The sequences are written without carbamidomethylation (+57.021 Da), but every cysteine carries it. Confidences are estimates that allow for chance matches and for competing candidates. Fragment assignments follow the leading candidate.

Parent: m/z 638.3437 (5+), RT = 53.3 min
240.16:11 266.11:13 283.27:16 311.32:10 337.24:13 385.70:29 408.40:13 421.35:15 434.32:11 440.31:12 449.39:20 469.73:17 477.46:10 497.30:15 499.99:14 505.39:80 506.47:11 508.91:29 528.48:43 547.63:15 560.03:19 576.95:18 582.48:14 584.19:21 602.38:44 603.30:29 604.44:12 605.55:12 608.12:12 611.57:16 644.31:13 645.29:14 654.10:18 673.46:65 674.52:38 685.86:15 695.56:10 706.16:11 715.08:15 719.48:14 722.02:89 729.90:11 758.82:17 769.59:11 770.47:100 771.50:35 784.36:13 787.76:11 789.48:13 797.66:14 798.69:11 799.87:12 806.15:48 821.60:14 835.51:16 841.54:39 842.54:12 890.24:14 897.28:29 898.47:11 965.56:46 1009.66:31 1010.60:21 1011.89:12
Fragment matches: 505.39 y5; 602.38 y6; 673.46 y7; 770.47 y8; 841.54 y9; 421.35 y9++; 1009.66 y11; 722.02 y16++; 806.15 y18++; 890.24 y20++; 789.48 b18++; 497.30 b6-H2O; 506.47 y5 13C; 771.50 y8 13C; 842.54 y9 13C; 1010.60 y11 13C
Candidates, best first: {"EAASGVTVTVTGPPAAPAPAPAPPAPAAPAPGTLSK": "fairly high, 90%"}
Elemental formula: C143H231N37O45 | Calculated monoisotopic mass: 3186.6925 Da | Precursor mass error: -3.2 ppm | Matched intensity: 44% | Bonds covered: 9 of 35 | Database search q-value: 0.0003 | Taxon: Mus musculus | Order not shown by the fragments: E1-A16, P17-A18, P19-A20, P21-A25, P26-A27, G32-K36

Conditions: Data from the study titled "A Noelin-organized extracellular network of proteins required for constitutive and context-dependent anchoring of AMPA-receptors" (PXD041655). Species listed for the study: Mus musculus and Rattus norvegicus. Sample details: method: Orbitrap Elite, nanoLC-MS/MS, CID top-10, positive; genotype: wild type; treatment: affinity purification with anti-GluA1-4 antibody mix. Enzyme: trypsin. Note that fragmentation was by CID. Fragment tolerance: 0.5 m/z.